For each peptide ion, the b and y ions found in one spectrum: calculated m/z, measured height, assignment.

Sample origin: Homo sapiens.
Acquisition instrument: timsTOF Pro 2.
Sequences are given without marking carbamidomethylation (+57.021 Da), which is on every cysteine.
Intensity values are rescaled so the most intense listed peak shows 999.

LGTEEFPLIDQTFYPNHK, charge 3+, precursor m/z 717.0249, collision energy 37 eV
272.160 | 229 "b3"
398.215 | 376 "y3"
401.203 | 463 "b4"
495.267 | 281 "y4"
517.756 | 679 "y8++"
530.246 | 316 "b5"
575.270 | 216 "y9++"
658.331 | 424 "y5"
677.314 | 251 "b6"
736.880 | 999 "y12++"
774.367 | 246 "b7"
805.399 | 428 "y6"
810.414 | 753 "y13++"
874.936 | 437 "y14++"
887.451 | 39 "b8"
906.447 | 225 "y7"
989.981 | 372 "y16++"
1000.535 | 238 "b9"
1018.492 | 147 "y17++"
1034.505 | 251 "y8"
1149.532 | 407 "y9"
1243.620 | 195 "b11"
1344.668 | 234 "b12"
1472.753 | 104 "y12"

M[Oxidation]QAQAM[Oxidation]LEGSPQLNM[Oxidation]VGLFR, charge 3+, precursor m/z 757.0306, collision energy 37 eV
347.138 | 904 "b3"
435.271 | 915 "y3"
475.197 | 989 "b4"
492.293 | 757 "y4"
546.234 | 494 "b5"
591.361 | 284 "y5"
595.821 | 883 "y10++"
693.269 | 105 "b6"
738.397 | 568 "y6"
852.440 | 705 "y7"
965.524 | 999 "y8"
1093.582 | 547 "y9"
1190.635 | 400 "y10"
1334.688 | 358 "y12"

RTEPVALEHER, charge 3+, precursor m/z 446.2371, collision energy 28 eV
242.629 | 403 "b4++"
304.162 | 551 "y2"
342.177 | 760 "y5++"
377.696 | 114 "y6++"
387.199 | 426 "b3"
441.220 | 517 "y3"
484.251 | 522 "b4"
570.263 | 971 "y4"
583.320 | 999 "b5"
654.357 | 414 "b6"
683.347 | 743 "y5"
754.384 | 919 "y6"
767.441 | 261 "b7"
853.453 | 278 "y7"
896.484 | 335 "b8"
950.505 | 79 "y8"

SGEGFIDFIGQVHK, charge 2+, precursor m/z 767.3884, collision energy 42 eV
284.172 | 334 "y2"
331.125 | 211 "b4"
383.240 | 366 "y3"
478.193 | 222 "b5"
511.299 | 299 "y4"
568.320 | 682 "y5"
591.277 | 169 "b6"
681.404 | 584 "y6"
706.304 | 274 "b7"
828.473 | 285 "y7"
853.373 | 257 "b8"
943.500 | 999 "y8"
966.457 | 32 "b9"
1023.478 | 98 "b10"
1056.584 | 809 "y9"
1151.537 | 183 "b11"
1203.652 | 144 "y10"
1260.674 | 232 "y11"
1389.716 | 200 "y12"

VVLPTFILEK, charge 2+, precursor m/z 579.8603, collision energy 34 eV
276.155 | 404 "y2"
312.228 | 503 "b3"
389.239 | 686 "y3"
502.324 | 221 "y4"
649.392 | 496 "y5"
750.440 | 511 "y6"
847.492 | 999 "y7"
960.576 | 679 "y8"
1059.645 | 480 "y9"

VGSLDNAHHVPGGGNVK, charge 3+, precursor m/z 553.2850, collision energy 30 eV
360.224 | 175 "y3"
417.246 | 291 "y4"
501.267 | 246 "y10++"
515.757 | 313 "b10++"
531.289 | 209 "y6"
564.283 | 231 "b11++"
593.807 | 261 "y12++"
628.341 | 999 "y7"
651.321 | 444 "y13++"
706.837 | 324 "b15++"
707.863 | 757 "y14++"
727.410 | 175 "y8"
751.379 | 339 "y15++"
779.890 | 336 "y16++"
794.379 | 82 "b8"
864.469 | 108 "y9"
931.438 | 377 "b9"
1001.528 | 246 "y10"
1030.506 | 71 "b10"
1072.565 | 145 "y11"

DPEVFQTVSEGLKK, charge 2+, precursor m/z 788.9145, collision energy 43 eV
342.130 | 999 "b3"
441.198 | 966 "b4"
445.313 | 500 "y4"
661.388 | 955 "y6"
716.325 | 877 "b6"
760.456 | 511 "y7"
817.373 | 677 "b7"
861.504 | 466 "y8"
916.441 | 111 "b8"
989.563 | 566 "y9"
1136.631 | 544 "y10"
1189.537 | 488 "b11"
1235.699 | 211 "y11"
1364.742 | 511 "y12"

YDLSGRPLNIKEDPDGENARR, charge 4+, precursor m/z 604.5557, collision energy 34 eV
351.686 | 542 "y6++"
402.257 | 296 "y3"
457.726 | 999 "y8++"
479.214 | 247 "b4"
515.239 | 386 "y9++"
516.300 | 177 "y4"
579.760 | 350 "y10++"
643.808 | 469 "y11++"
645.343 | 510 "y5"
692.336 | 214 "b6"
693.872 | 263 "b12++"
700.350 | 296 "y12++"
751.386 | 744 "b13++"
757.371 | 386 "y13++"
857.426 | 312 "b15++"
862.440 | 374 "y15++"
902.473 | 333 "b8"
914.444 | 243 "y8"
1016.516 | 288 "b9"
1129.600 | 206 "b10"
1626.819 | 255 "y14"

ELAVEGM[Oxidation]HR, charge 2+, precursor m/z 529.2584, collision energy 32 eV
314.171 | 611 "b3"
516.235 | 577 "y4"
645.277 | 999 "y5"
744.346 | 721 "y6"
815.383 | 744 "y7"

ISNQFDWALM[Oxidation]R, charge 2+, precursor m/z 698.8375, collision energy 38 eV
315.166 | 193 "b3"
322.154 | 567 "y2"
435.238 | 354 "y3"
443.225 | 999 "b4"
506.276 | 458 "y4"
590.293 | 264 "b5"
692.355 | 786 "y5"
807.382 | 902 "y6"
954.450 | 451 "y7"
1082.509 | 239 "y8"
1196.552 | 303 "y9"
1283.584 | 251 "y10"

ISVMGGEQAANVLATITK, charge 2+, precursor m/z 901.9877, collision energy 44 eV
201.123 | 856 "b2"
248.160 | 742 "y2"
361.245 | 999 "y3"
431.232 | 447 "b4"
462.292 | 847 "y4"
488.254 | 342 "b5"
533.329 | 609 "y5"
646.413 | 714 "y6"
674.318 | 875 "b7"
745.482 | 571 "y7"
802.376 | 695 "b8"
859.525 | 533 "y8"
873.413 | 590 "b9"
930.562 | 209 "y9"
1001.599 | 885 "y10"
1058.494 | 466 "b11"
1129.658 | 571 "y11"
1258.700 | 647 "y12"
1315.722 | 609 "y13"
1372.743 | 466 "y14"
1503.784 | 86 "y15"
1555.815 | 181 "b16"

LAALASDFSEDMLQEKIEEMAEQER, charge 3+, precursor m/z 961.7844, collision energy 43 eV
256.166 | 88 "b3"
369.250 | 401 "b4"
440.287 | 862 "b5"
527.319 | 568 "b6"
642.346 | 284 "b7"
763.340 | 206 "y6"
789.414 | 88 "b8"
892.383 | 490 "y7"
1047.970 | 529 "y17++"
1121.504 | 607 "y18++"
1179.017 | 245 "y19++"
1222.533 | 940 "y20++"
1226.567 | 872 "b22++"
1258.052 | 999 "y21++"